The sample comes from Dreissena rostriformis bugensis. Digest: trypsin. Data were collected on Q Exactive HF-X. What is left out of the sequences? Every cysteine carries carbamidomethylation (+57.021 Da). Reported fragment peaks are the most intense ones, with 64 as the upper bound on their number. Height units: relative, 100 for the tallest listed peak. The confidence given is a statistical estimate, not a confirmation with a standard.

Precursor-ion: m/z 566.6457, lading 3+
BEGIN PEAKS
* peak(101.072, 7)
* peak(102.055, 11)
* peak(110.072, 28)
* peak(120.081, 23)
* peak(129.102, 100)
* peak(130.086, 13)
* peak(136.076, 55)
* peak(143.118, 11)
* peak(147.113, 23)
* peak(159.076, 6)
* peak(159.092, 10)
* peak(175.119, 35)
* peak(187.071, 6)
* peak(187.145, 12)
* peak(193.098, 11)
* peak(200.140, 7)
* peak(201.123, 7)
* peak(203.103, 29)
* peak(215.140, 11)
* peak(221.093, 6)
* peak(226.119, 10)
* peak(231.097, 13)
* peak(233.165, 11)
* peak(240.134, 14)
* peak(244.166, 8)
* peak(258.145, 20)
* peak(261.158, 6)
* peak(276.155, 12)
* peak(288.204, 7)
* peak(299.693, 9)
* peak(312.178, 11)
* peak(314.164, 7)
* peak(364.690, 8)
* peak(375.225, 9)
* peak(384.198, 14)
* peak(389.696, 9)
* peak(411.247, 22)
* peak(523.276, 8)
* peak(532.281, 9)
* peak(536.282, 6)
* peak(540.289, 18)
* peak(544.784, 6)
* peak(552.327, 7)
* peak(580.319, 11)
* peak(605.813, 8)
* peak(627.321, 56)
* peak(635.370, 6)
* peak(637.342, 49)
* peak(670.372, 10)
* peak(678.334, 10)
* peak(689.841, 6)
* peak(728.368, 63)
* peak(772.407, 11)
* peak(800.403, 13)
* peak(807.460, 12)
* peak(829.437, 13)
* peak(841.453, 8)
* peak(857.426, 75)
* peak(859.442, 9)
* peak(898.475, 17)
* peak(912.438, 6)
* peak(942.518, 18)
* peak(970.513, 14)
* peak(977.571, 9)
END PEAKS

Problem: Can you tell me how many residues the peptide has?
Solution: Number of residues: 15.

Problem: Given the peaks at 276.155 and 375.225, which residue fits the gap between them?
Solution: Gap of 99.070 observed, consistent with residue mass 99.068 for valine (V).

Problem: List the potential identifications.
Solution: TEKPQHGITAFLVEK - 0.99

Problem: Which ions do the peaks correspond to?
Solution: y1 at 147.113; y2 at 276.155; y3 at 375.225; y5 at 635.370; y7 at 807.460; y9 at 977.571; y12²⁺ at 670.372; b2 at 231.097; b7²⁺ at 389.696; b10²⁺ at 532.281; b11²⁺ at 605.813; y1-H2O at 129.102; y1-NH3 at 130.086; y2-H2O at 258.145; b10-H2O²⁺ at 523.276; a2 at 203.103; Q immonium at 101.072; E immonium at 102.055; H immonium at 110.072; F immonium at 120.081

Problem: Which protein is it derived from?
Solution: Uncharacterized protein (DPMN_024711, A0A9D4LRV9, Dreissena polymorpha), residues 659 to 673.